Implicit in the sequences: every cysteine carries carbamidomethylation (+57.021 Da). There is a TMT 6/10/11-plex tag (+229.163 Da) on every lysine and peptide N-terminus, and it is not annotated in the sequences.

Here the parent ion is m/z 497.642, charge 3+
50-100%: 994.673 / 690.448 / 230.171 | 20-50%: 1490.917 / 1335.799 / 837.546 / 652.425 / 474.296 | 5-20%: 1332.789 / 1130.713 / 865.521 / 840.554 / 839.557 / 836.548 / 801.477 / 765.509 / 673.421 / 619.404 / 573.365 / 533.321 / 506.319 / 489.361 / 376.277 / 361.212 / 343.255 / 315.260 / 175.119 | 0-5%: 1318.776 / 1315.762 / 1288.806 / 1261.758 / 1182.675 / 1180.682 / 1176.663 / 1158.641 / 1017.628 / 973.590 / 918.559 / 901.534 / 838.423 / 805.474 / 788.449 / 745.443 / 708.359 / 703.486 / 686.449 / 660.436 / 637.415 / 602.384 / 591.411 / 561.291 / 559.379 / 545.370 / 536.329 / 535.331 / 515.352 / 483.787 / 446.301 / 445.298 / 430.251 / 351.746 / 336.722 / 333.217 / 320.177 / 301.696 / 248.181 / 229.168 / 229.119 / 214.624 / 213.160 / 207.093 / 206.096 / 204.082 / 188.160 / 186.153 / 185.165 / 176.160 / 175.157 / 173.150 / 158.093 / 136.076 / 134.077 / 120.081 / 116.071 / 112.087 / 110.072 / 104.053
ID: MLVIDASKR
Certainty: 0.99
PTMs: only the fixed ones; Calculated mass: 1489.9056 Da; Matched intensity: 45%; From protein: Mitogen-activated protein kinase 8 (MAPK8, P45983); Precursor neutral mass: 1489.904 Da; Stretches of unproven order: S7-K8
Peak identities: 104.053 imm M; 112.087 imm R-17; 158.093 y1-17; 175.119 y1; 230.171 cleaved tag; 301.696 y3-17(2+); 333.217 a1; 336.722 y4-18(2+); 361.212 b1; 446.301 a2; 474.296 b2; 515.352 y2-17; 545.370 a3; 573.365 b3; 602.384 y3-17; 619.404 y3; 673.421 y4-17; 686.449 b4; 690.448 y4; 788.449 y5-17; 801.477 b5; 805.474 y5; 901.534 y6-17; 918.559 y6; 1017.628 y7; 1130.713 y8; 1490.917 precursor

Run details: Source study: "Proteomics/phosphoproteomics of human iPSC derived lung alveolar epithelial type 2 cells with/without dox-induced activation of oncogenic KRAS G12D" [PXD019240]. Source organism: Homo sapiens. Sample details: strain: iPSC line with NKX2-1 GFP and SFTPC tdTomato reporters; material: iPSC-derived alveolar epithelial type 2 cells; genotype: doxycycline-inducible KRAS G12D in AAVS1; extract: whole proteome; tmt mix: doxycycline vs vehicle. The proteins underwent trypsin digestion. The spectra were recorded on Q Exactive HF-X. The software merged each recognised isotope cluster into one peak at charge 1.